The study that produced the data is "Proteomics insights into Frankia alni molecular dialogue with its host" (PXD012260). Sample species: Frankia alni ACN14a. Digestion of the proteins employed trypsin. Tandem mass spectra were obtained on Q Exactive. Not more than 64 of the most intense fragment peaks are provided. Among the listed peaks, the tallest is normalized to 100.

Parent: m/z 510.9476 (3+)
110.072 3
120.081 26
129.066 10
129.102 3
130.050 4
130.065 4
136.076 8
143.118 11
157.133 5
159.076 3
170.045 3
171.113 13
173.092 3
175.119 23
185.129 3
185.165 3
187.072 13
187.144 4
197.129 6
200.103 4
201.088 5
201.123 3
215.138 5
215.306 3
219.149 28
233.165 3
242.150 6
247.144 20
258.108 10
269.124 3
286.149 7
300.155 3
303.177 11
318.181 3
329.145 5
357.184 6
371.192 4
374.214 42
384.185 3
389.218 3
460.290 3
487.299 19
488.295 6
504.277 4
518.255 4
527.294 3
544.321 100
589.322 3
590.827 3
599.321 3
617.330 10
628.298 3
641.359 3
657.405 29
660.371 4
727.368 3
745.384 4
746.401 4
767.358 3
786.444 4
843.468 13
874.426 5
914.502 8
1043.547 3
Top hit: VFLGAEAGELGLAQR
Est. probability: 99%
Chemical formula: C68H111N19O21 | Intensity explained: 82% | Bond coverage: 11 of 14 | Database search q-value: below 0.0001 | Residues the ladder does not order: V1-F2, L3-A5
Peak assignments:
mz,ion
120.08,immonium F
129.07,int(GA)
143.12,int(LG-CO)
157.13,int(LA-CO)
159.08,int(GE-CO)
171.11,int(LG)
173.09,int(AE-CO)
175.12,y1
185.13,int(LA)
187.07,int(GE)
200.10,int(AQ)
201.09,int(AE)
219.15,a2
242.15,int(LGA)
247.14,b2
258.11,int(GAE)
286.15,y2-NH3
300.16,int(GEL)
303.18,y2
318.18,int(FLG)
329.15,int(GAEA)
357.18,y3-NH3
371.19,int(LGAE)
374.21,y3
389.22,int(FLGA)
487.30,y4
527.29,y5-NH3
544.32,y5
599.32,b6-H2O
617.33,b6
657.41,y6
745.38,b8
786.44,y7
843.47,y8
874.43,b9
914.50,y9
1043.55,y10